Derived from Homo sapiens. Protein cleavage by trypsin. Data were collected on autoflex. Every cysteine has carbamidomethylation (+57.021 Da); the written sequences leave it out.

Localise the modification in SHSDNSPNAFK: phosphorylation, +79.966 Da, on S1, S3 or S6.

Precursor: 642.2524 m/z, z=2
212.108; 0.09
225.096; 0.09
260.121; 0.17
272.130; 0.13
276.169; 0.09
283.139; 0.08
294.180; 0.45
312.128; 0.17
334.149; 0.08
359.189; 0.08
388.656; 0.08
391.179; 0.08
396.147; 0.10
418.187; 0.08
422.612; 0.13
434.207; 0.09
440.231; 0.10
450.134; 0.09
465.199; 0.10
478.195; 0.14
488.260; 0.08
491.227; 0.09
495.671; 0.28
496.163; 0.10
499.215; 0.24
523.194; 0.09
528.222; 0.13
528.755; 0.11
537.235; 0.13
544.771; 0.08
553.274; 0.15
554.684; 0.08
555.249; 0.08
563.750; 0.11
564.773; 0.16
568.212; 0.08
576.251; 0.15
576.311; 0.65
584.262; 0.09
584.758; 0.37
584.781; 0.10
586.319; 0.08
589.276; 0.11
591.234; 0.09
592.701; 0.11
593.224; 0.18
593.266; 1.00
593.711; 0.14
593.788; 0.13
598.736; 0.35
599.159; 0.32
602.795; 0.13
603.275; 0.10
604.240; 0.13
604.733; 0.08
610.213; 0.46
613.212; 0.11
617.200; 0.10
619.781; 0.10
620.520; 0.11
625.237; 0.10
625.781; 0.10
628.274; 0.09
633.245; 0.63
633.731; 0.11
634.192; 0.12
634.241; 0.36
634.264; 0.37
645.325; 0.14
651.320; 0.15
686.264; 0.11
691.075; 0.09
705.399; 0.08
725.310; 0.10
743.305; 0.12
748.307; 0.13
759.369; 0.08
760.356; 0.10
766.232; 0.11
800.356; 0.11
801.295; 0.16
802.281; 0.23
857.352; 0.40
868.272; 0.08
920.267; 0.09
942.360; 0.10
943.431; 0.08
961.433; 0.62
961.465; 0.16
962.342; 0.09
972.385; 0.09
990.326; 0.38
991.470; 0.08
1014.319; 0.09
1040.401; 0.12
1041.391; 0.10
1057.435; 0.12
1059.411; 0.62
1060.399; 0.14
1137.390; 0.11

The residue carrying it is S6: SHSDNS(ph)PNAFK. The observation of b3 at 312.128, y6 at 743.305 and y7 at 857.352 is consistent with S6 and inconsistent with S3. Ion(s) y10(2+) at 598.736, y7 at 857.352 and y9 at 1059.411: match for S6, no match for S1.

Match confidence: near certain, 99%
Fragment ions: 225.096 (b2) | 276.169 (y2-H2O) | 283.139 (PNA internal) | 294.180 (y2) | 312.128 (b3) | 450.134 (S(ph)PNA internal) | 495.671 (b9(2+)) | 523.194 (b5-H2O) | 576.311 (y5) | 593.266 (parent-H3PO4(2+)) | 598.736 (y10(2+)) | 610.213 (b6-H3PO4) | 633.245 (parent-H2O(2+)) | 633.731 (parent-NH3(2+)) | 645.325 (y6-H3PO4) | 743.305 (y6) | 759.369 (y7-H3PO4) | 857.352 (y7) | 961.433 (y9-H3PO4) | 972.385 (y8) | 990.326 (b9) | 1041.391 (y9-H2O) | 1059.411 (y9) | 1137.390 (b10)